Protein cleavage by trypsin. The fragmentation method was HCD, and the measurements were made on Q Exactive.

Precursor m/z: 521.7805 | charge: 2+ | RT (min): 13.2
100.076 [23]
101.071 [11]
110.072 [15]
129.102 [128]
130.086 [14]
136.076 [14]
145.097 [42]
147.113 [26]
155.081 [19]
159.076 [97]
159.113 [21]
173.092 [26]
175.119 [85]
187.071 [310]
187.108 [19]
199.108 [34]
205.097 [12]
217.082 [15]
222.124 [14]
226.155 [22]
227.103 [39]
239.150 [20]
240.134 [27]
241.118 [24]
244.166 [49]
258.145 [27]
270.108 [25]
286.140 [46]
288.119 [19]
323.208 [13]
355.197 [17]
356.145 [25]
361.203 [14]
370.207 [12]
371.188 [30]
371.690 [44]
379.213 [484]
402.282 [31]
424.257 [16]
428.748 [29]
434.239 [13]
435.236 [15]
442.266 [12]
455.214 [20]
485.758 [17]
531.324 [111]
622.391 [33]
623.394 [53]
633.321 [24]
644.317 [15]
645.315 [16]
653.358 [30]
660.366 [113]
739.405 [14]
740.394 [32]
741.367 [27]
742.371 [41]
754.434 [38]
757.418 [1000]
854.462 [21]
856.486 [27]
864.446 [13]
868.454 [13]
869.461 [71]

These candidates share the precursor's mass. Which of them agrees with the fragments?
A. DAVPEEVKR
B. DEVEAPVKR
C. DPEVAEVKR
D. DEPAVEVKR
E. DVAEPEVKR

Answer: A

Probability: 0.99
Matched peaks: 159.076 -> a2; 175.119 -> y1; 187.071 -> b2; 199.108 -> int. PE-CO; 227.103 -> int. PE; 258.145 -> a3; 286.140 -> b3; 356.145 -> int. PEE; 370.207 -> y6-H2O(2+); 379.213 -> y6(2+); 402.282 -> y3; 428.748 -> y7(2+); 455.214 -> int. VPEE; 531.324 -> y4; 660.366 -> y5; 739.405 -> y6-H2O; 740.394 -> y6-NH3; 757.418 -> y6; 856.486 -> y7